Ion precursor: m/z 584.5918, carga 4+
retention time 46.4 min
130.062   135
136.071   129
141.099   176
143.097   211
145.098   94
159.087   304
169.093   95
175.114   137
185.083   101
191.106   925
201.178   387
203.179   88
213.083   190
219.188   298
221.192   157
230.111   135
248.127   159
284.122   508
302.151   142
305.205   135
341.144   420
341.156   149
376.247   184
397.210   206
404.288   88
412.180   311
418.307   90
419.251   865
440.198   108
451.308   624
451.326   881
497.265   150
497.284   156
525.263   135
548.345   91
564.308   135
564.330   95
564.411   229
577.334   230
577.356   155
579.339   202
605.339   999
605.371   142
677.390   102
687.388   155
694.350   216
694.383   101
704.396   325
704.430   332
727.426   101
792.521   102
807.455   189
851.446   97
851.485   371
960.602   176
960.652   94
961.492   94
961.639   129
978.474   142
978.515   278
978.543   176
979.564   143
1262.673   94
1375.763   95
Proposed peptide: [iTRAQ8plex]-NWVFPDQALPADLIK[iTRAQ8plex] (0.99)
Molecular formula: C96[13C]14H171N25[15N]2O28; Error: +7.9 ppm; Explained intensity: 34%; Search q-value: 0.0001; Order not fixed by the main ion series: P5-A8, P10-A11, D12-L13
Fragment annotation:
y1	451.326
y2	564.411
y4	792.521
y6	960.602
b1	419.251
b2	605.339
b3	704.396
b4	851.485
b8	1262.673
b9	1375.763
y12-H2O^2	807.455
b3-NH3	687.388
a2	577.334
internal LPAD	397.210

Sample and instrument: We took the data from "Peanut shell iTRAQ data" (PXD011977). This one is from Arachis hypogaea. Conditions of this sample: run type: fraction series; material: shell; extract: high-pH reversed-phase peptide fraction; itraq channels: mixed treatment conditions. Digestion of the proteins employed trypsin. Instrument: TripleTOF 5600.